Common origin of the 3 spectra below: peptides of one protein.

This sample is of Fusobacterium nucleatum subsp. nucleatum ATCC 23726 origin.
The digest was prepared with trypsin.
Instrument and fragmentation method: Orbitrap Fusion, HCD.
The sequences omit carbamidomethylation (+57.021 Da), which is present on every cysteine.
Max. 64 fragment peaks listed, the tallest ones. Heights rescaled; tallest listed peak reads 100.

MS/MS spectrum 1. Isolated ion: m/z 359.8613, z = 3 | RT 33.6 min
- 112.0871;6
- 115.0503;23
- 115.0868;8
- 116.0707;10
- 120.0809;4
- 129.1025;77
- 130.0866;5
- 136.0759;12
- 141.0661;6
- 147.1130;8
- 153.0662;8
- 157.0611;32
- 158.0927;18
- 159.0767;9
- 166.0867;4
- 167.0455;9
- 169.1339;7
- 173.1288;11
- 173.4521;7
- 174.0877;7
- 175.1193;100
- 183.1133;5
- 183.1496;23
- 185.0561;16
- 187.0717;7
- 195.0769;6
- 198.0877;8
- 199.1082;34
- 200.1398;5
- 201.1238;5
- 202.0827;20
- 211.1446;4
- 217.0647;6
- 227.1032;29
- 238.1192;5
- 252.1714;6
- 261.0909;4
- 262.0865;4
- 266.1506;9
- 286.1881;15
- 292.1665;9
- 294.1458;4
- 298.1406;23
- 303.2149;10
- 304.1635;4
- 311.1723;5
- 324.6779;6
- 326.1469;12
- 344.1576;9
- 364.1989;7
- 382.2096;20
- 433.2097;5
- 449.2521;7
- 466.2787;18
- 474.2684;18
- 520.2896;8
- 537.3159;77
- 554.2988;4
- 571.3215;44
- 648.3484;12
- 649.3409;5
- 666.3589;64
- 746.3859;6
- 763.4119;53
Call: ISNPEAYKR (0.99)
Peak identities:
y1	175.12
y4	537.32
y5	666.36
y6	763.41
internal-PE-CO	199.11
internal-PE	227.10
b3-NH3	298.14
y6++	382.21
internal-SN	202.08
y3	466.28
y1-NH3	158.09
y2-NH3	286.19
imm(Y)	136.08
y5-H2O	648.35
a2	173.13
y2	303.21
internal-YK	292.17
y4-NH3	520.29
internal-SN-CO	174.09
y3-NH3	449.25
imm(R-NH3)	112.09
y6-NH3	746.39
y5-H2O++	324.68
b2	201.12
b2-H2O	183.11

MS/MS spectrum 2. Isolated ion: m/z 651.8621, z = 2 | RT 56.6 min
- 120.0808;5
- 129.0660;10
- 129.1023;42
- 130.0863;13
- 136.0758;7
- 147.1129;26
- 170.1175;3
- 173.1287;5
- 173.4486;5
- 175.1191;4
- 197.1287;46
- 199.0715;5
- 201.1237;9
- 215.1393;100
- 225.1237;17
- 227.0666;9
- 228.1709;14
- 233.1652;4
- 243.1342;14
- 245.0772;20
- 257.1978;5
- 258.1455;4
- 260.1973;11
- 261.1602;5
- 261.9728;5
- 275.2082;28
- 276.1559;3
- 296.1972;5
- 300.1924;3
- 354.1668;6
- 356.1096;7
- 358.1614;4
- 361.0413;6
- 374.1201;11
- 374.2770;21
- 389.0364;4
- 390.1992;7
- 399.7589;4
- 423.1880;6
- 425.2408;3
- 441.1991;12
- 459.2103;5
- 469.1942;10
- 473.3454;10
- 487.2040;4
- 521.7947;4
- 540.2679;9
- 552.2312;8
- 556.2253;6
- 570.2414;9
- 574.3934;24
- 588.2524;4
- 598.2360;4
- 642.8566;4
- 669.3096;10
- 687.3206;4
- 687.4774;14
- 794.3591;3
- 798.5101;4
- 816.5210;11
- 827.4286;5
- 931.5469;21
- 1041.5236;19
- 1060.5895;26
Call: EIEDEITVVKK (0.99)
Peak identities:
a2	215.14
y1-H2O	129.10
y2	275.21
y9	1060.59
y1	147.11
y5	574.39
y3	374.28
y8	931.55
internal-ED	245.08
b2-H2O	225.12
b2	243.13
internal-VK	228.17
y6	687.48
y1-NH3	130.09
y7	816.52
internal-EDE	374.12
b4-H2O	469.19
y4	473.35
internal-ED-H2O	227.07
internal-TV	201.12
internal-EDE-H2O	356.11
b3-H2O	354.17
a4	459.21
internal-TV-CO	173.13
y2-H2O	257.20
internal-IED	358.16
b5-H2O	598.24
y7-H2O++	399.76
b4	487.20
prec-H2O++	642.86
y7-H2O	798.51
y9-H2O++	521.79
internal-TVV	300.19

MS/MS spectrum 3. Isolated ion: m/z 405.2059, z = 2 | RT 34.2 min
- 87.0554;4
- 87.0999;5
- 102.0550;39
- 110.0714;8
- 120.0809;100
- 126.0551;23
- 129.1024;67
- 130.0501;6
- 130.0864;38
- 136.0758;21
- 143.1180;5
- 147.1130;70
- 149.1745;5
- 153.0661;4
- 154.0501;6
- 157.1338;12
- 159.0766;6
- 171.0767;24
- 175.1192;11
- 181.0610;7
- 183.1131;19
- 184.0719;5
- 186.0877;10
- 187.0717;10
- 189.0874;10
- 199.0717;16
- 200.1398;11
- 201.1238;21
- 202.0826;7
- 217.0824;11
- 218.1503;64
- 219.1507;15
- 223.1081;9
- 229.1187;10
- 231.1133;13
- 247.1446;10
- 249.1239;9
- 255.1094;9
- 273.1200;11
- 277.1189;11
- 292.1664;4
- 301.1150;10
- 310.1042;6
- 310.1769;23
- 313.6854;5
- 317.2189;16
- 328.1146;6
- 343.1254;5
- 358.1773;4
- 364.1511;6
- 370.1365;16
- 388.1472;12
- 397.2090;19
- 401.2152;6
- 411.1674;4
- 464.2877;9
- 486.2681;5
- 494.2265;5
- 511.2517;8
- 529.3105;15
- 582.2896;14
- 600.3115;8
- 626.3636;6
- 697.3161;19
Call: ESEFVAK (0.99)
Peak identities:
imm(F)	120.08
y1	147.11
y1-H2O	129.10
y2	218.15
a1	102.06
y1-NH3	130.09
y2-NH3	201.12
y3	317.22
b2-H2O	199.07
internal-FV-CO	219.15
y2-H2O	200.14
internal-EF	277.12
b2	217.08
a2	189.09
internal-FV	247.14
y4	464.29
internal-EF-CO	249.12
internal-SEF	364.15
b3-H2O	328.11
Another precursor seems to contribute: LDANSYK (2+), giving b2 229.12, y2 310.18, y3 397.21, y4 511.25, y5 582.29, y6 697.32

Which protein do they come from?
Peptidase, M23 family (HMPREF0397_1428, D5RDZ3).

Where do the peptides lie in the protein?
EIEDEITVVKK (90-100), ESEFVAK (120-126), ISNPEAYKR (289-297).

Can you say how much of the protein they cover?
Sequence coverage: 27/419 residues, 6%.